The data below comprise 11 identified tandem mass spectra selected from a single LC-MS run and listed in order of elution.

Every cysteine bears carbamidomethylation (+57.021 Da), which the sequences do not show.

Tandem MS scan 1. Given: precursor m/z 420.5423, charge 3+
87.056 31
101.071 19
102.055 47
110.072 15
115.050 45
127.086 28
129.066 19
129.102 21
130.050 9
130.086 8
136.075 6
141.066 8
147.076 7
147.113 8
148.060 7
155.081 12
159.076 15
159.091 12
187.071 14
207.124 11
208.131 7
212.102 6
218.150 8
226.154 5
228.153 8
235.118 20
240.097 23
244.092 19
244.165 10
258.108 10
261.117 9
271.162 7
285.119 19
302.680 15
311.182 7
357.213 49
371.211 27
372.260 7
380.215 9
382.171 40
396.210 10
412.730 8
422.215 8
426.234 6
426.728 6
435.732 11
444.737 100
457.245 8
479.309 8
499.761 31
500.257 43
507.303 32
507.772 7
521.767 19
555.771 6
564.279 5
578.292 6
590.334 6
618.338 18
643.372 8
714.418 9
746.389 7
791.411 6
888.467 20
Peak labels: y1 +E at 148.060, y2 +H at 285.119, y3 +P at 382.171, y5 +PV at 578.292, y7 +GR at 791.411, y7++ at 396.210, y8 +P at 888.467, y8++ at 444.737, b2 +GG at 115.050, b3 +E at 244.092, y1-H2O at 130.050, y8-H2O++ at 435.732, y9-H2O++ at 499.761, y9-NH3++ at 500.257, y10-H2O++ at 564.279, a2 at 87.056, int(PG-CO) at 127.086, int(PG) at 155.081, int(GE-CO) at 159.076, int(GE) at 187.071, int(PH-CO) at 207.124, int(PH) at 235.118, int(EQ-H2O) at 240.097, int(EQ) at 258.108, int(PGR) at 311.182, int(PGRPV) at 507.303, imm. Q at 101.071, imm. E at 102.055, imm. H at 110.072
Top candidate: GGEQPGRPVPHE
Confidence: 0.99
Alternatives: none in contention
Mods: none | Calculated mass: 1258.6054 Da | Precursor mass error: -0.3 ppm | Source protein: MaoC-like dehydratase (RAM_05575, A0A9R0NS67) | Location: 156-167 | Taxon: Amycolatopsis mediterranei

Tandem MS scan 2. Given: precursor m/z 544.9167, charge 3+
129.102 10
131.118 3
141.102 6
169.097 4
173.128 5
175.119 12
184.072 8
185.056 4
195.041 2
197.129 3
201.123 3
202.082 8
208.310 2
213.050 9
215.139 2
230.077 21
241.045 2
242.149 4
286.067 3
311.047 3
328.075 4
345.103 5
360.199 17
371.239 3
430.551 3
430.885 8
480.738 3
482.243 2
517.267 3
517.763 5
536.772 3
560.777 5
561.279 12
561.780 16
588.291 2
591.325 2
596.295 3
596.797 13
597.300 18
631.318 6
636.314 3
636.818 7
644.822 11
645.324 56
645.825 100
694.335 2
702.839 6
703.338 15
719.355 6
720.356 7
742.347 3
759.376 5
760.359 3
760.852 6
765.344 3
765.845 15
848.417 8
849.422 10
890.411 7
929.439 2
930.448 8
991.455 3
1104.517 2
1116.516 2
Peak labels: y1 +R at 175.119, y3 +AN at 360.199, y9++ at 517.267, y10++ +S at 560.777, y11++ +A at 596.295, y12++ +P at 644.822, b2 +ND at 230.077, b3 +D at 345.103, y12-NH3++ at 636.314, b2-NH3 at 213.050, b3-NH3 at 328.075, a2 at 202.082
Top candidate: NDDPASASRPFDANR
Confidence: 0.99
Alternatives: none in contention
Mods: none | Calculated mass: 1631.7288 Da | Precursor mass error: -0.3 ppm | Source protein: 3-oxoacyl-(Acyl carrier protein) synthase II (RAM_10670, A0A9R0NTZ9) | Location: 219-233 | Taxon: Amycolatopsis mediterranei

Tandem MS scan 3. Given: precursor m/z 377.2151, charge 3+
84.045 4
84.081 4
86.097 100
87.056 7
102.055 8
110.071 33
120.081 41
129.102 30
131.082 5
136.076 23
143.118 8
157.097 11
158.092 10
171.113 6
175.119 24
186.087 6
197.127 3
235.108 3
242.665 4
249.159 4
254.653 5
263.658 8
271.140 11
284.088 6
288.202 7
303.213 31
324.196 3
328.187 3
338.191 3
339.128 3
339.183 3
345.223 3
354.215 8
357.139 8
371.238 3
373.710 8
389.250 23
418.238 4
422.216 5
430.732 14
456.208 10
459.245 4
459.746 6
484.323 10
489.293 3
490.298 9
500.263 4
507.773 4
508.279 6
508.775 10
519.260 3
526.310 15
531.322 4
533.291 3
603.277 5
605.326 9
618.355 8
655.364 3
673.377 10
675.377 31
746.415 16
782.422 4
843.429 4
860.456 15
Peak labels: y1 +R at 175.119, y2 +K at 303.213, y3 +D at 418.238, y4 +L at 531.322, y5 +S at 618.355, y6 +G at 675.377, y6++ at 338.191, y7 +A at 746.415, y7++ at 373.710, y8 +N at 860.456, y8++ at 430.732, y10++ +GV at 508.775, b2 +IG at 171.113, y1-NH3 at 158.092, y8-NH3 at 843.429, y8-NH3++ at 422.216, y10-NH3++ at 500.263, a2 at 143.118, int(GV-CO) at 129.102, int(GV) at 157.097, int(NA) at 186.087, int(GVN) at 271.140, imm. K-NH3 at 84.081, imm. L/I at 86.097, imm. N at 87.056
Top candidate: IGVNAGSLDKR
Confidence: 0.99
Alternatives: none in contention
Mods: none | Calculated mass: 1128.6251 Da | Precursor mass error: -1.5 ppm | Source protein: 4-hydroxy-3-methylbut-2-en-1-yl diphosphate synthase (flavodoxin) (ispG, A0A9R0U7D7) | Location: 150-160 | Taxon: Amycolatopsis mediterranei

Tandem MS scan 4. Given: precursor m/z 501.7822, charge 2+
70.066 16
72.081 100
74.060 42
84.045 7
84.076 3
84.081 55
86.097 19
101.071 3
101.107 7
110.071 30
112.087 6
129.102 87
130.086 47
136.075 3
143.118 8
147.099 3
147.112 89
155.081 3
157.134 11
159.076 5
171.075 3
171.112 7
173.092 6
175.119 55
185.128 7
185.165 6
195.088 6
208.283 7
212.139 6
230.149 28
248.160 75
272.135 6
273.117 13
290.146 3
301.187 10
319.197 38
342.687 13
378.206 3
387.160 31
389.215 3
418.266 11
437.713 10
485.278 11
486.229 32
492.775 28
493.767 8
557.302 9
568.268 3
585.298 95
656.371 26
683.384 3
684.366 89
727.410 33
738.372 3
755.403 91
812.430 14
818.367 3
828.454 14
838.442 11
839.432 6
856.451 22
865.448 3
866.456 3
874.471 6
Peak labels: y1 +K at 147.112, y2 +T at 248.160, y3 +A at 319.197, y4 +V at 418.266, b2 +RD at 272.135, b3 +D at 387.160, b4 +V at 486.229, b5 +V at 585.298, b6 +V at 684.366, b6++ at 342.687, b7 +A at 755.403, b7++ at 378.206, b8 +T at 856.451, y1-H2O at 129.102, y1-NH3 at 130.086, y2-H2O at 230.149, y3-H2O at 301.187, b5-NH3 at 568.268, b7-NH3 at 738.372, b8-H2O at 838.442, b8-NH3 at 839.432, a5 at 557.302, a6 at 656.371, a7 at 727.410, a8 at 828.454, precursor-H2O++ at 492.775, int(VA-CO) at 143.118, int(AT-H2O) at 155.081, int(VA) at 171.112, int(AT) at 173.092, imm. V at 72.081, imm. T at 74.060, imm. K-NH3 at 84.081, imm. K at 101.107, imm. R-NH3 at 112.087
Top candidate: RDDVVVATK
Confidence: 0.99
Alternatives: none in contention
Mods: none | Calculated mass: 1001.5506 Da | Precursor mass error: -0.7 ppm | Source protein: Aldo/keto reductase (RAM_46730, A0A9R0P7Y6) | Location: 71-79 | Taxon: Amycolatopsis mediterranei

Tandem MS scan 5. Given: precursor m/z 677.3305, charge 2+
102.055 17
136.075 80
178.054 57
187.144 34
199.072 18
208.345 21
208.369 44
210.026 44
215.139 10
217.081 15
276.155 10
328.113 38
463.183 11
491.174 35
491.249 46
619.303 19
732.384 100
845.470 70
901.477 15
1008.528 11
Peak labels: y2 +EK at 276.155, y4 +SQ at 491.249, y5 +Q at 619.303, y6 +L at 732.384, y7 +L at 845.470, y8 +Y at 1008.528, b2 +ES at 217.081, b2-H2O at 199.072, b3-H2O at 328.113, b4-H2O at 491.174, a1 at 102.055, imm. Y at 136.075
Top candidate: ESEYLLQSQEK
Confidence: 0.99
Alternatives: none in contention
Mods: none | Calculated mass: 1352.6460 Da | Precursor mass error: +0.3 ppm | Source protein: Small ribosomal subunit protein uS4 (rpsD, A0A9R0NRC1) | Location: 43-53 | Taxon: Amycolatopsis mediterranei

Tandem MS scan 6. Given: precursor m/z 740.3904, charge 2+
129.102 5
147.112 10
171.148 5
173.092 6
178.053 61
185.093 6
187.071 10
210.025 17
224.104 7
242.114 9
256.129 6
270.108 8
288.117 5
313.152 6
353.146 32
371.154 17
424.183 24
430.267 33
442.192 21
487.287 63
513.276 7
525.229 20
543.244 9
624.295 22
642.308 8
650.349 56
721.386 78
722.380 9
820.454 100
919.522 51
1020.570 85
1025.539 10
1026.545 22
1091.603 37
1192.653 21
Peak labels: y1 +K at 147.112, y4 +PSV at 430.267, y5 +G at 487.287, y6 +Y at 650.349, y7 +A at 721.386, y8 +V at 820.454, y9 +V at 919.522, y10 +T at 1020.570, y11 +A at 1091.603, y12 +T at 1192.653, b2 +EG at 187.071, b3 +T at 288.117, y1-H2O at 129.102, b3-H2O at 270.108, b4-H2O at 371.154, b5-H2O at 442.192, b6-H2O at 543.244, b7-H2O at 642.308, int(TA) at 173.092, int(PS) at 185.093, int(GPS-H2O) at 224.104, int(GPS) at 242.114
Top candidate: EGTTATVVAYGPSVK
Confidence: 0.99
Alternatives: none in contention
Mods: none | Calculated mass: 1478.7617 Da | Precursor mass error: +3.1 ppm | Source protein: Pyruvate dehydrogenase E1 component subunit beta (RAM_47270, A0A9R0UE81) | Location: 206-220 | Taxon: Amycolatopsis mediterranei

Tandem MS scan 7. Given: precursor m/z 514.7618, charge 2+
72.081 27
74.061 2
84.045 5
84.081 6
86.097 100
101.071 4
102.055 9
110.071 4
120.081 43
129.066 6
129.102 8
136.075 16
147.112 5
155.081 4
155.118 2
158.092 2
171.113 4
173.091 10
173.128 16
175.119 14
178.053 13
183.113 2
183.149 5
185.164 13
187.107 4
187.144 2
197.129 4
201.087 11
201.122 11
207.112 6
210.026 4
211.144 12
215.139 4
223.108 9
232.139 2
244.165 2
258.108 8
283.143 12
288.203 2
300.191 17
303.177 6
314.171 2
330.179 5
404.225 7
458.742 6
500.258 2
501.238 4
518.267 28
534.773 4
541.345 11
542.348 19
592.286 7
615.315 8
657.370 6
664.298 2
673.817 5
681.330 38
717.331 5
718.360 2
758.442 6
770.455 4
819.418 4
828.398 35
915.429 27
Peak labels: y1 +R at 175.119, y3 +GA at 303.177, y4 +T at 404.225, y5 +N at 518.267, y6 +Y at 681.330, y7 +F at 828.398, y8 +S at 915.429, b2 +LS at 201.122, y1-NH3 at 158.092, y5-H2O at 500.258, y5-NH3 at 501.238, y6-NH3 at 664.298, b2-H2O at 183.113, b3-H2O at 330.179, a2 at 173.128, int(GA-CO) at 101.071, int(GA) at 129.066, imm. T at 74.061, imm. L/I at 86.097, imm. F at 120.081, imm. Y at 136.075
Top candidate: LSFYNTGAR
Confidence: 0.99
Alternatives: none in contention
Mods: none | Calculated mass: 1027.5087 Da | Precursor mass error: +0.3 ppm

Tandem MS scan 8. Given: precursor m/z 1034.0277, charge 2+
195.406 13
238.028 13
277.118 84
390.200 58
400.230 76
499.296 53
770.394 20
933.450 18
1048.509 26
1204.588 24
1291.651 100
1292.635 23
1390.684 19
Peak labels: y3 +PQR at 400.230, y4 +V at 499.296, y9 at 1048.509, y11 +GV at 1204.588, y13 +VS at 1390.684, b2 +FE at 277.118, b3 +L at 390.200
Top candidate: FELLSSVSGVDYGVDVPQR
Confidence: 0.90
Alternatives: none in contention
Mods: none | Calculated mass: 2066.0320 Da | Precursor mass error: +4.3 ppm | Source protein: NADH-quinone oxidoreductase subunit C (nuoC, A0A9R0NQZ6) | Location: 129-147 | Taxon: Amycolatopsis mediterranei

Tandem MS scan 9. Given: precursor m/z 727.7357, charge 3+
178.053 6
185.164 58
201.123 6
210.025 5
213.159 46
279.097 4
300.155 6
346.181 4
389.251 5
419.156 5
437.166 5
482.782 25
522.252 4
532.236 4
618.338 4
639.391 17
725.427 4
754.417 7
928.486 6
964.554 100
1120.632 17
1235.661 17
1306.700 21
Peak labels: y3 +ITR at 389.251, y5 +HI at 639.391, y6 +D at 754.417, y8 +PI at 964.554, y8++ at 482.782, y10 +GV at 1120.632, y11 +D at 1235.661, y11++ at 618.338, y12 +A at 1306.700, y17++ at 928.486, b2 +LV at 213.159, a2 at 185.164, int(LS) at 201.123, int(YD) at 279.097, int(DAL) at 300.155, int(SYDA) at 437.166
Top candidate: LVLSYDALADGVPIDHIITR
Confidence: 0.90
Alternatives: none in contention
Mods: none | Calculated mass: 2180.1841 Da | Precursor mass error: +0.5 ppm | Source protein: MoxR-like ATPase (RAM_25205, A0A9R0NZL5) | Location: 307-326 | Taxon: Amycolatopsis mediterranei

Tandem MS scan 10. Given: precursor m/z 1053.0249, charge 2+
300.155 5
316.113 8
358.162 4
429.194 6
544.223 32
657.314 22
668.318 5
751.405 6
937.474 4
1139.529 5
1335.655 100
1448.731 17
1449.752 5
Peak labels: y6 at 751.405, y8 +AD at 937.474, y10 +SD at 1139.529, y12 +PV at 1335.655, y12++ at 668.318, y13 +I at 1448.731, b3 +DIA at 300.155, b5 +DE at 544.223, b6 +I at 657.314, int(ADE) at 316.113, int(DEI) at 358.162, int(IADE) at 429.194
Top candidate: DIADEIIPVSDADSFQITR
Confidence: 0.90
Alternatives: none in contention
Mods: none | Calculated mass: 2104.0324 Da | Precursor mass error: +1.3 ppm | Source protein: Cystathionine beta-synthase (RAM_41650, A0A9R0P5N4) | Location: 238-256 | Taxon: Amycolatopsis mediterranei

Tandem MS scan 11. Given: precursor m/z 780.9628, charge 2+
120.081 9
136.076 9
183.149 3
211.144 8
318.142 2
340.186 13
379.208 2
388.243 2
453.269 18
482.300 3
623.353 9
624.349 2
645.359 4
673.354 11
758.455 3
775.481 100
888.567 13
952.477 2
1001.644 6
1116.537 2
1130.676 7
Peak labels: y4 at 482.300, y7 +PPV at 775.481, y7++ at 388.243, y8 +I at 888.567, y9 +L at 1001.644, y10 +E at 1130.676, b3 +GYP at 318.142, b6 +LEL at 673.354, y7-NH3 at 758.455, a6 at 645.359, int(PL-CO) at 183.149, int(PL) at 211.144, int(PLE) at 340.186, int(PLEL) at 453.269, imm. Y at 136.076
Top candidate: GYPLELIPPVPLPR
Confidence: 0.90
Alternatives: none in contention
Mods: none | Calculated mass: 1559.9076 Da | Precursor mass error: +2.2 ppm | Source protein: UDP-N-acetylglucosamine--N-acetylmuramyl-(pentapeptide) pyrophosphoryl-undecaprenol N-acetylglucosamine transferase (murG, A0A9R0P282) | Location: 67-80 | Taxon: Amycolatopsis mediterranei

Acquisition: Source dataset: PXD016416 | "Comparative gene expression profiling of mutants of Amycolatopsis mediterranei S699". Sample species: Amycolatopsis mediterranei S699. Recorded for this sample: material: cells. The protease used was trypsin. The instrument in this experiment was Q Exactive.